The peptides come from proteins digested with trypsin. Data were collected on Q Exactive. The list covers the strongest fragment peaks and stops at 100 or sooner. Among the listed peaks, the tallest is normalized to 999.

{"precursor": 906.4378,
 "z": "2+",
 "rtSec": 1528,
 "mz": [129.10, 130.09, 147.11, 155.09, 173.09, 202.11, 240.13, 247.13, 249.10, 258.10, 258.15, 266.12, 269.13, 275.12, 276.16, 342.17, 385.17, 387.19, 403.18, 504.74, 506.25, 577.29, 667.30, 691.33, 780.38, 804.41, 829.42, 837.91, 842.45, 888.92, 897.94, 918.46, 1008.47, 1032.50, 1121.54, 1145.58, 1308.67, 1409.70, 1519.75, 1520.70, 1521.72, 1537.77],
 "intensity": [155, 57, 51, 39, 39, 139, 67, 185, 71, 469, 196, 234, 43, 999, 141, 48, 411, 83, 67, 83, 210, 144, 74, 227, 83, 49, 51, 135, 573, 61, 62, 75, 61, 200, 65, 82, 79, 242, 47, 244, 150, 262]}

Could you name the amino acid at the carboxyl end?
It is lysine (K).

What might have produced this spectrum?
HHQTYINNLNATEEK
Probability: 0.99

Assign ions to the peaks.
129.10	y1-H2O
130.09	y1-NH3
147.11	y1
173.09	int AT
247.13	a2
258.15	y2-H2O
266.12	int HQ
275.12	b2
276.16	y2
385.17	b3-H2O
387.19	y3-H2O
403.18	b3
504.74	b8²⁺
506.25	y4
577.29	y5
667.30	b5
691.33	y6
780.38	b6
804.41	y7
837.91	y14²⁺
897.94	prec-NH3²⁺
918.46	y8
1008.47	b8
1032.50	y9
1121.54	b9
1145.58	y10
1308.67	y11
1409.70	y12
1519.75	y13-H2O
1520.70	y13-NH3
1537.77	y13

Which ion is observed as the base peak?
What appears at m/z 275.12 is b2, namely the first 2 residues (HH), charge 1+.

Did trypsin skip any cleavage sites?
No missed sites.

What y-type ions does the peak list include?
y1, y2, y4, y5, y6, y7, y8, y9, y10, y11, y12, y13 and y14.

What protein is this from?
Superoxide dismutase (DPMN_013072, A0A9D4N6P8), residues 54 to 68.